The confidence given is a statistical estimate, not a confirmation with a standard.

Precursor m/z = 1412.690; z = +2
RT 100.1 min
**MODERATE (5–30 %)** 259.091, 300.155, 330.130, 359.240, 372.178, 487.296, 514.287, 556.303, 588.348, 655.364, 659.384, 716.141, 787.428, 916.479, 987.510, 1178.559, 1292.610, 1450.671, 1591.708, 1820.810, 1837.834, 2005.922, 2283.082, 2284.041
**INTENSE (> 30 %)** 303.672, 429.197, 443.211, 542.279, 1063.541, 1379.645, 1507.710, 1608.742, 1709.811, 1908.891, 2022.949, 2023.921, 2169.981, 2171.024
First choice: VAEEIIFNAQTTGASNDFEQATQLAR
ID confidence: 99%
PTMs: none; Elemental formula: C121H190N34O44; Theoretical neutral mass: 2823.3675 Da; Matched intensity: 79%; Bond coverage: 21 of 25; Protein: ATP-dependent zinc metalloprotease FtsH (ftsH, A0AAX1K1F0); Protein positions: 508-533; Measured neutral mass: 2823.365 Da
Peak annotations: y3 at 359.240, y4 at 487.296, y5 at 588.348, y6 at 659.384, y7 at 787.428, y9 at 1063.541, y10 at 1178.559, y11 at 1292.610, y12 at 1379.645, y13 at 1450.671, y14 at 1507.710, y15 at 1608.742, y16 at 1709.811, y17 at 1837.834, y19 at 2022.949, y20 at 2169.981, y21 at 2283.082, b3 at 300.155, b4 at 429.197, b5 at 542.279, b6 at 655.364, b8 at 916.479, b9 at 987.510, b18 at 1908.891, y15-NH3 at 1591.708, y17-NH3 at 1820.810, y19-NH3 at 2005.922, a5 at 514.287, int. EE at 259.091, int. AEE at 330.130, int. AEEI at 443.211

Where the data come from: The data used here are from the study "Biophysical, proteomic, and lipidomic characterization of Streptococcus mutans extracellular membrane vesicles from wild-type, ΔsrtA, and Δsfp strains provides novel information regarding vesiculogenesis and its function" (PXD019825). The sample under study is from Streptococcus mutans serotype C. The sample: material: cytoplasmic membrane; medium: Terleckyj defined medium; genotype: wild type. The digesting enzyme was trypsin. Instrument of acquisition: Q Exactive HF.